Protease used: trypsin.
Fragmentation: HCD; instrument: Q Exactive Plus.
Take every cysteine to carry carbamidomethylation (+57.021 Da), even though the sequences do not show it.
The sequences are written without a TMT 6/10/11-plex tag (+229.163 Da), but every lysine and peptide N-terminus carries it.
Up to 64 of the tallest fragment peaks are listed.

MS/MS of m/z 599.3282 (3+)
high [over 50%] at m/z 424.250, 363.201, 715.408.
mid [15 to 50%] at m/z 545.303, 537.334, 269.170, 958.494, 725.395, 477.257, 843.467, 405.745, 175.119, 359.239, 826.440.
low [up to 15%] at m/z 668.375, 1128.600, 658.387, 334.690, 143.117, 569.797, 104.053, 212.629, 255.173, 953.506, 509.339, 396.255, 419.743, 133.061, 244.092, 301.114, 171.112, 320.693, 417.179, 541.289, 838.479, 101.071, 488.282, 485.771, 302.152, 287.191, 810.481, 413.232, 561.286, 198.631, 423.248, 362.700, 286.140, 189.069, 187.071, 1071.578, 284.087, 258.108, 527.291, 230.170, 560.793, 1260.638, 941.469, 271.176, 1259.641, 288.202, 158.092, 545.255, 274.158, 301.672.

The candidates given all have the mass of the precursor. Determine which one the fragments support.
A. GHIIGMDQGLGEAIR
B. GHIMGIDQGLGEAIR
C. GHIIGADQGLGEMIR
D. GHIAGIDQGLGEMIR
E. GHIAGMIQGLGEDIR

Choice B (GHIMGIDQGLGEAIR). Ion matches (b and y): 21 for A, 27 for B, 8 for C, 8 for D and 8 for E.

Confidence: 0.99
Identified fragments: 175.119 y1; 288.202 y2; 359.239 y3; 488.282 y4; 545.303 y5; 658.387 y6; 715.408 y7; 843.467 y8; 958.494 y9; 1071.578 y10; 1128.600 y11; 1259.641 y12; 287.191 b1; 424.250 b2; 212.629 b2++; 537.334 b3; 269.170 b3++; 668.375 b4; 334.690 b4++; 725.395 b5; 363.201 b5++; 838.479 b6; 419.743 b6++; 953.506 b7; 477.257 b7++; 541.289 b8++; 569.797 b9++; 158.092 y1-NH3; 271.176 y2-NH3; 527.291 y5-H2O; 320.693 y6-H2O++; 826.440 y8-NH3; 413.232 y8-H2O++; 941.469 y9-NH3; 560.793 b9-H2O++; 561.286 b9-NH3++; 396.255 a2; 509.339 a3; 810.481 a6; 143.117 int. GI-CO; 171.112 int. GI; 187.071 int. GE; 189.069 int. MG; 244.092 int. DQ; 258.108 int. GEA; 286.140 int. GID; 301.114 int. DQG; 302.152 int. IMG; 417.179 int. MGID; 101.071 imm(Q); 104.053 imm(M); 230.170 tag ion; 1260.638 y12 iso1